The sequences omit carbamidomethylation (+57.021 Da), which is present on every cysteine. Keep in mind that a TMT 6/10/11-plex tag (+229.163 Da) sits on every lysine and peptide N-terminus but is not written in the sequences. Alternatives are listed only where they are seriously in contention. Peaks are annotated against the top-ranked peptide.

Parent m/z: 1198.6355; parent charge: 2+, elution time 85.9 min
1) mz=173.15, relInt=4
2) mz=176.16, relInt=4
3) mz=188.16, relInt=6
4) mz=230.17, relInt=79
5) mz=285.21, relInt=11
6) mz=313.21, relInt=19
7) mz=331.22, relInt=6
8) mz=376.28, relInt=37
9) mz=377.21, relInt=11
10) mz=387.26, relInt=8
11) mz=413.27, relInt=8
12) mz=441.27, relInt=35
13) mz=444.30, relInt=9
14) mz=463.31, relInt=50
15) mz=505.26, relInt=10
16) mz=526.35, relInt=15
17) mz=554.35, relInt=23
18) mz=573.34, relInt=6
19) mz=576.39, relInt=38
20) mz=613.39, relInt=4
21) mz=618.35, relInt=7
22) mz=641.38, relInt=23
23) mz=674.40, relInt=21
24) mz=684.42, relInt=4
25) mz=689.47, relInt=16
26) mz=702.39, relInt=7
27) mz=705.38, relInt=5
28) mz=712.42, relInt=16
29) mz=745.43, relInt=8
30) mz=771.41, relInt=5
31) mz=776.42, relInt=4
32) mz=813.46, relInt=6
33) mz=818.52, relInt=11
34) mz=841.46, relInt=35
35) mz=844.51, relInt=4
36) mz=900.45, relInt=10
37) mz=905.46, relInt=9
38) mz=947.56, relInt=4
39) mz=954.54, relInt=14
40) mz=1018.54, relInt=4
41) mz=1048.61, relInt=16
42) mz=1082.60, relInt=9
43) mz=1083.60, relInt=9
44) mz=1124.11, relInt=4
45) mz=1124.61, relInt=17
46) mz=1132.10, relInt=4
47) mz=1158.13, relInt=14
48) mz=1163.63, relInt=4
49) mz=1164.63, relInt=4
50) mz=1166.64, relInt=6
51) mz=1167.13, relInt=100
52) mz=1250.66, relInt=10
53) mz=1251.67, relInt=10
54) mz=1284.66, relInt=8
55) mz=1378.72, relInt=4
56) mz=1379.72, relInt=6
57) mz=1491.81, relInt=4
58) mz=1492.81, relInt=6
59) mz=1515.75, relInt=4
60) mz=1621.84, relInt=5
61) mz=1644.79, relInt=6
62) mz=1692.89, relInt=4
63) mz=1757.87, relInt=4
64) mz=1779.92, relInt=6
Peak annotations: 376.28 y1 +K; 463.31 y2 +S; 576.39 y3 +L; 689.47 y4 +I; 818.52 y5 +E; 947.56 y6 +E; 1048.61 y7 +T; 1163.63 y8 +D; 1250.66 y9 +S; 1378.72 y10 +Q; 1491.81 y11 +L; 377.21 b1 +M(+15.99); 505.26 b2 +Q; 618.35 b3 +L; 705.38 b4 +S; 776.42 b5 +A; 905.46 b6 +E; 1018.54 b7 +L; 441.27 b2-CH4SO; 554.35 b3-CH4SO; 641.38 b4-CH4SO; 712.42 b5-CH4SO; 841.46 b6-CH4SO; 954.54 b7-CH4SO; 1082.60 b8-CH4SO; 1284.66 b10-CH4SO; 1166.64 prec-CH4SO²⁺; 230.17 intact tag; 1083.60 b8-CH4SO M+1; 1164.63 y8 M+1; 1251.67 y9 M+1; 1379.72 y10 M+1; 1492.81 y11 M+1
Peptide: M(+15.99)QLSAELQSDTEEILSK
ID confidence: confident, 99%
Elemental formula: C96[13C]8H176N22[15N]2O37S | Bonds covered: 16 of 16 | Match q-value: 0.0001 | Observed mass: 2395.256 Da

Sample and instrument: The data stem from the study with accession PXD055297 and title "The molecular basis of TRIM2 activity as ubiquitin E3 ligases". Species listed for the study: Homo sapiens and Mus musculus. Experimental condition: method: TMT isobaric labelling, high pH reversed-phase fractionation, nanoLC-MS/MS DDA; fraction: fraction 11. Digestion of the proteins employed trypsin. Precursor fragmentation: HCD.